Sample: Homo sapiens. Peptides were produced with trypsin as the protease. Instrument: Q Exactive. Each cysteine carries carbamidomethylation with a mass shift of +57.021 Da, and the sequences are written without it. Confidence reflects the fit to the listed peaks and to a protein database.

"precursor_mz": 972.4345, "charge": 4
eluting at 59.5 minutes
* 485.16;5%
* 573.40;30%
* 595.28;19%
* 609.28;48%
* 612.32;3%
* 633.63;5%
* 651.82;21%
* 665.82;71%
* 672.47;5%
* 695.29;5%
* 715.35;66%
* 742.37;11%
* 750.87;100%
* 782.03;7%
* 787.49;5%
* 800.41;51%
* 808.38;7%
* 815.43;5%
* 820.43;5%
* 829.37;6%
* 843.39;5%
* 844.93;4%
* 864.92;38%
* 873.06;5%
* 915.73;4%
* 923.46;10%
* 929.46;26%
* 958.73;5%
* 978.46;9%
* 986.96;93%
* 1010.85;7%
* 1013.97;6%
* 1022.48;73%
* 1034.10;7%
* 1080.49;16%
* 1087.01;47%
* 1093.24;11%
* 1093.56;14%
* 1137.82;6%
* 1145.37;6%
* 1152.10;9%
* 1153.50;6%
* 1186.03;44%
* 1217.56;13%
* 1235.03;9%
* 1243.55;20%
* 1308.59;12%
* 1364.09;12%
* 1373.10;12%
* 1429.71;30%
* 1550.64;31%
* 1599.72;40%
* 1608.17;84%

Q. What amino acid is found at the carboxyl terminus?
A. Leucine or isoleucine, i.e. L/I.

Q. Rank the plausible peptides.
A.
1. CGSGPVHISGQHLVAVEEDAES(ph)EDEEEEDVKLLSI (99%)

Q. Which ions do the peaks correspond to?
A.
750.87 → b15^2
986.96 → b19^2
1022.48 → b20^2
665.82 → b13^2
715.35 → b14^2
800.41 → b16^2
609.28 → b12^2
1087.01 → b21^2
1186.03 → b23-H3PO4^2
864.92 → b17^2
1550.64 → b28^2
1429.71 → b14
573.40 → y5
929.46 → b18^2
1243.55 → b24-H3PO4^2
1080.49 → b11
1217.56 → b12
742.37 → b15-NH3^2
978.46 → b19-NH3^2
1235.03 → b23^2
1034.10 → b28^3
808.38 → b8
1013.97 → b20-NH3^2
695.29 → b7
787.49 → y7
672.47 → y6